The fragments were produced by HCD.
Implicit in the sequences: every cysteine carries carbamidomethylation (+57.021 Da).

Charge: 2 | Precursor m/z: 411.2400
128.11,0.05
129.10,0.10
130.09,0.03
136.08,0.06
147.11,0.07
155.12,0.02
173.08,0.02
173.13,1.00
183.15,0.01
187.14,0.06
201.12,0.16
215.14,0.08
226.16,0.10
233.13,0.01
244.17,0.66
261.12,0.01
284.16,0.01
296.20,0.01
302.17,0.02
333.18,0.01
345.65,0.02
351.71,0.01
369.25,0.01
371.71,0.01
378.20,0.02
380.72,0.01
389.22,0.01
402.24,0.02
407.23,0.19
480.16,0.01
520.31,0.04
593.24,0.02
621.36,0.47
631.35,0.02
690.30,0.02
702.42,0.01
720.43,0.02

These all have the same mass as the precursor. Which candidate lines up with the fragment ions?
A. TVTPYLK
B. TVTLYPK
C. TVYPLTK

Candidate B.

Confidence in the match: very strong, 99%
Annotation: 173.13 (a2+) | 244.17 (y2+) | 621.36 (y5+) | 407.23 (y3+) | 201.12 (b2+) | 226.16 (y2-H2O+) | 129.10 (y1-H2O+) | 215.14 (int(TL)) | 147.11 (y1+) | 187.14 (int(TL-CO)) | 136.08 (imm. Y) | 520.31 (y4+) | 130.09 (y1-NH3+) | 720.43 (y6+) | 402.24 (precursor-H2O++) | 378.20 (int(TLY)) | 302.17 (b3+) | 351.71 (y6-H2O++) | 261.12 (int(YP)) | 702.42 (y6-H2O+) | 284.16 (b3-H2O+) | 389.22 (y3-H2O+) | 233.13 (int(YP-CO))